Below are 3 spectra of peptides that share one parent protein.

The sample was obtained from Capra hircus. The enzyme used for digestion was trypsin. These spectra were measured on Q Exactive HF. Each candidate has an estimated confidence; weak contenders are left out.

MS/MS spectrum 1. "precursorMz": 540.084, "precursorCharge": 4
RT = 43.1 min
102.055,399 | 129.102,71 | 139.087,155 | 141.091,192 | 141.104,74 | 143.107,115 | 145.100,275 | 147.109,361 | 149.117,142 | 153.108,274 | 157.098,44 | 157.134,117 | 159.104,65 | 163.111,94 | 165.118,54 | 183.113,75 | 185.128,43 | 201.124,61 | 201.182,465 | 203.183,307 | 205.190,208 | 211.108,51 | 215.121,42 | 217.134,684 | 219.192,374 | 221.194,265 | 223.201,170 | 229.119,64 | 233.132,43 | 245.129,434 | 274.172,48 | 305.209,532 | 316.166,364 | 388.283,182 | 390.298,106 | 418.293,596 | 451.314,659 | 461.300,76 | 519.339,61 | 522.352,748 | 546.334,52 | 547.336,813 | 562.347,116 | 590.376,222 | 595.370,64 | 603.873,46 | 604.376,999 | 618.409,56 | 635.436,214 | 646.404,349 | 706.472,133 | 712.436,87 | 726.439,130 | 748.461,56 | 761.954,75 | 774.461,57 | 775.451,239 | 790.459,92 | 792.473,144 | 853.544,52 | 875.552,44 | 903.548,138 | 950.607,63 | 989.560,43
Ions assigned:
451.31 y1
522.35 y2
635.44 y3
706.47 y4
853.54 y5
418.29 b1
547.34 b2
646.40 b3
775.45 b4
604.38 b5++
726.44 b7++
761.95 b8++
595.37 b5-H2O++
390.30 a1
519.34 a2
618.41 a3
157.13 internal-AI-CO
185.13 internal-AI
201.12 internal-EV-CO
211.11 internal-EV-H2O
217.13 internal-PF-CO
229.12 internal-EV
245.13 internal-PF
316.17 internal-PFA
562.35 internal-EK(itraq8)
748.46 internal-K(itraq8)PFA
790.46 internal-EVEK(itraq8)
102.06 imm(E)
305.21 tag ion
Proposed sequence: (itraq8)-IEVEK(itraq8)PFAIAK(itraq8)
Chance of being right: 90%

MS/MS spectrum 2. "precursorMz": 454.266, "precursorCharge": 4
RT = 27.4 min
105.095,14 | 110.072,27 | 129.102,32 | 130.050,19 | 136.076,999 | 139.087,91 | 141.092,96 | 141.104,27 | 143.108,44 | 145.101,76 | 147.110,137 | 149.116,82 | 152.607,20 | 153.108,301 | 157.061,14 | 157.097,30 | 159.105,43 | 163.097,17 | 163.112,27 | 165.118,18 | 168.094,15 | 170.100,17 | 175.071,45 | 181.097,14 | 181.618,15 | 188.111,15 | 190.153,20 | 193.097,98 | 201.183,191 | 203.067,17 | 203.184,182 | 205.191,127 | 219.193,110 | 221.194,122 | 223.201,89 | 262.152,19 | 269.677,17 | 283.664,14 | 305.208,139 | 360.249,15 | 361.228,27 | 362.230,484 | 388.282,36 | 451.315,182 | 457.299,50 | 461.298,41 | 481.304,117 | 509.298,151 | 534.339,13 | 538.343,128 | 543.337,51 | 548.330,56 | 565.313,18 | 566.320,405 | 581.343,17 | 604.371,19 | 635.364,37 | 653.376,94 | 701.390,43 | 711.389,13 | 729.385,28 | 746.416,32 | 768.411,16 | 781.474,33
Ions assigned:
451.32 y1
538.34 y2
269.68 y2++
653.38 y3
543.34 y4++
362.23 b1
509.30 b2
566.32 b3
729.39 b4
581.34 b5++
635.36 y3-H2O
534.34 y4-H2O++
481.30 a2
701.39 a4
175.07 internal-DS-CO
203.07 internal-DS
548.33 internal-K(itraq8)D
711.39 internal-YK(itraq8)D
768.41 internal-GYK(itraq8)D
136.08 imm(Y)
305.21 tag ion
Proposed sequence: (itraq8)-GFGYK(itraq8)DSK(itraq8)
Chance of being right: 99%

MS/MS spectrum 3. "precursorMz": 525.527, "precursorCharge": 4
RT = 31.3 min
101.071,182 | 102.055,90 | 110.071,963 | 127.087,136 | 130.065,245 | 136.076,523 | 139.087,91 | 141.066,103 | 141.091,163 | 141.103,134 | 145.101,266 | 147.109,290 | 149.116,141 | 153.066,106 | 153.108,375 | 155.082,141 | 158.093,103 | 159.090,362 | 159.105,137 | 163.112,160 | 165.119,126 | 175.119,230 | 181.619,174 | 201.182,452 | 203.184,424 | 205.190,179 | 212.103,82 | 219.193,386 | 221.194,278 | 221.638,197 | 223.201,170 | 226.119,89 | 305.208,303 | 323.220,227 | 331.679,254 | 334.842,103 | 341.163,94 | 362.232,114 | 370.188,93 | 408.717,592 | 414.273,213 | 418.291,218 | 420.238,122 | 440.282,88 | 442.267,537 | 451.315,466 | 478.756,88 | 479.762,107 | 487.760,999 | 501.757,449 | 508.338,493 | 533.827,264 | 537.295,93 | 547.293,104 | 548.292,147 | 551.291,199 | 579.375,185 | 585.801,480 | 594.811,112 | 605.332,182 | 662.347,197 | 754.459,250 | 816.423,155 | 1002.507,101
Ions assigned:
451.32 y1
508.34 y2
579.38 y3
442.27 b1
221.64 b1++
605.33 b2
662.35 b3
331.68 b3++
816.42 b5
408.72 b5++
1002.51 b6
501.76 b6++
551.29 b7++
594.81 b8++
585.80 b8-H2O++
414.27 a1
127.09 internal-GP-CO
155.08 internal-GP
212.10 internal-GPG
110.07 imm(H)
136.08 imm(Y)
159.09 imm(W)
Proposed sequence: (itraq8)-HYGPGWVSM(ox)ANAGK(itraq8)
Chance of being right: 99%

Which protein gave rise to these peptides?
Peptidyl-prolyl cis-trans isomerase (PPIB, A0A8C2NNV8).

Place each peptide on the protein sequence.
GFGYKDSK (85-92), HYGPGWVSMANAGK (149-162), IEVEKPFAIAK (222-232).

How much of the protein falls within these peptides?
14% coverage, from 33 of 233 residues.